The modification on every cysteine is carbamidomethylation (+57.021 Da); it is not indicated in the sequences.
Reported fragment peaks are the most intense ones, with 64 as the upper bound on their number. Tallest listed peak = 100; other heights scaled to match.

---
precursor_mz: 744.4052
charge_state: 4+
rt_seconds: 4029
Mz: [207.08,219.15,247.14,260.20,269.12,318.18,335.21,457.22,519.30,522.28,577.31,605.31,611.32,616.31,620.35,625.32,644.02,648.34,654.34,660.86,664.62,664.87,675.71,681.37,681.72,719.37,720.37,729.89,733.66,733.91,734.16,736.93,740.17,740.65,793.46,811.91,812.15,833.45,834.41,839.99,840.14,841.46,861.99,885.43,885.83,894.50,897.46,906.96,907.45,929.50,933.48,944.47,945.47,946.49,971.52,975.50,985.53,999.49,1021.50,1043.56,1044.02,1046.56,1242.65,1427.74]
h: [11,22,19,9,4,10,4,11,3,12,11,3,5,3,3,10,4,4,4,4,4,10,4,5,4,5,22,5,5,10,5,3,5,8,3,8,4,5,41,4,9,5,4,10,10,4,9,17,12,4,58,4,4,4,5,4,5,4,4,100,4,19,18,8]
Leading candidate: [Carbamyl]-YLHSAGILHRDIKPGNLLVNSNCVLK
How sure: fairly high, 90%
Mods: carbamylation on the N-terminus; Molecular formula: C131H216N40O37S; Monoisotopic mass: 2973.5971 Da; Error: -1.8 ppm; Share of listed intensity explained: 35%; Protein: Serine/threonine-protein kinase NLK (NLK, Q9UBE8); Taxon: Homo sapiens; Measured neutral mass: 2973.592 Da
Interpreted peaks: b1 207.08, y2 260.20, internal PGN 269.12, b3 457.22, y4 519.30, y5-NH3 616.31, y24++++ 664.62, y24++++ iso1 664.87, b18+++ 681.37, y6 720.37, y7 834.41, y23+++ 840.14, y24+++ 885.83, y8 933.48, y9 1046.56, y13 1427.74

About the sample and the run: Sample species: Homo sapiens. The sample: strain: U2OS; treatment: untreated; time: 0 h; extract: His10-SUMO-2 conjugate purification (denaturing). The peptides come from proteins digested with trypsin. Method used for fragmentation: HCD.